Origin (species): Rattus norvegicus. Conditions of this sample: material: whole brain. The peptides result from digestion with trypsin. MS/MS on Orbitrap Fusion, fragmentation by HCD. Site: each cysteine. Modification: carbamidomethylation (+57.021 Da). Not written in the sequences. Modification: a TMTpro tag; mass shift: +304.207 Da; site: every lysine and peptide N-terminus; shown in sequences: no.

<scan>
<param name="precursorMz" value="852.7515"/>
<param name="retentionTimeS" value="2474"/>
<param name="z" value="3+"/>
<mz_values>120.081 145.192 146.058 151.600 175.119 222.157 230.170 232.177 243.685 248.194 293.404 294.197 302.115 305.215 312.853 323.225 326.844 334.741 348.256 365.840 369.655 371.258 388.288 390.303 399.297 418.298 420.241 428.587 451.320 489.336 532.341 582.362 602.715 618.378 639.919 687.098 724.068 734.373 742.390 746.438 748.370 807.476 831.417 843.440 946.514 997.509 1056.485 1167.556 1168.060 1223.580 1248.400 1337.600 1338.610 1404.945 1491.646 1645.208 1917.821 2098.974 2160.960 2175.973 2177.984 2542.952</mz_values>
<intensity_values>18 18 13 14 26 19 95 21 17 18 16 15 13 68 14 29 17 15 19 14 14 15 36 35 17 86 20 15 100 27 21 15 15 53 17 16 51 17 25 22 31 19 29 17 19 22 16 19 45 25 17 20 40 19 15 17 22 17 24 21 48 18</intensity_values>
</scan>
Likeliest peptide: LAEQAERYDDM[Oxidation]ATCMK
Certainty: secure, 99%
Also possible: n/a
Modifications: oxidation on M11
Formula: C94[13C]14H176N24[15N]4O36S3
Precursor mass error: +0.4 ppm
Matched intensity: 34%
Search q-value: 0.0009
Annotation: 305.215 -> intact tag, 390.303 -> a1, 418.298 -> b1, 451.320 -> y1, 489.336 -> b2, 582.362 -> y2, 618.378 -> b3, 742.390 -> y3, 746.438 -> b4, 748.370 -> b10^2, 831.417 -> prec-CH4SO^3, 843.440 -> y4, 946.514 -> b6, 997.509 -> y6-CH4SO